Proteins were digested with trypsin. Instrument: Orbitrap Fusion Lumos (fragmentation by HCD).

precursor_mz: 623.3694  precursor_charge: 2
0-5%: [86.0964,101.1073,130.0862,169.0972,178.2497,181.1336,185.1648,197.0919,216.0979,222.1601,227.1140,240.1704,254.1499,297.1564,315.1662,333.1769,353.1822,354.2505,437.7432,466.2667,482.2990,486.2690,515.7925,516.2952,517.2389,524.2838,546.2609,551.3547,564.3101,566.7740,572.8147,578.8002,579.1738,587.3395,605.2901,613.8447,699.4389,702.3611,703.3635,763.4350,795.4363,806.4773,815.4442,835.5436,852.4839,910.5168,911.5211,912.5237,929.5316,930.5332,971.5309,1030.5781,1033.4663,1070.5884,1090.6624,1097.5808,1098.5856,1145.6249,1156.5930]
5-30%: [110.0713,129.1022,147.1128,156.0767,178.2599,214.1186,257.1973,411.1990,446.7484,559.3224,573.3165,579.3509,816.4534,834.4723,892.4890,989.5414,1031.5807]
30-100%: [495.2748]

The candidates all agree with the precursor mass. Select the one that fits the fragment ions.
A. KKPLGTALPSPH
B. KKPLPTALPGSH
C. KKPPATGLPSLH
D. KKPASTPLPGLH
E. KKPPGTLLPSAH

E
Matched b and y ions by option: 9 for A, 9 for B, 10 for C, 9 for D and 14 for E.

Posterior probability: 99%
Annotation: 86.10 Imm-L/I, 101.11 a_1, 110.07 Imm-H, 156.08 y_1, 227.11 y_2, 240.17 b_2-NH3, 257.20 b_2, 353.18 int(PPGT), 354.25 b_3, 411.20 y_4, 437.74 y_9-H2O++, 446.75 y_9++, 466.27 int(PPGTL), 482.30 int(PGTLL), 486.27 y_10-H2O++, 495.27 y_10++, 524.28 y_5, 559.32 y_11++, 579.35 int(PPGTLL), 795.44 y_8, 835.54 b_8, 892.49 y_9, 971.53 y_10-H2O, 989.54 y_10, 1090.66 b_11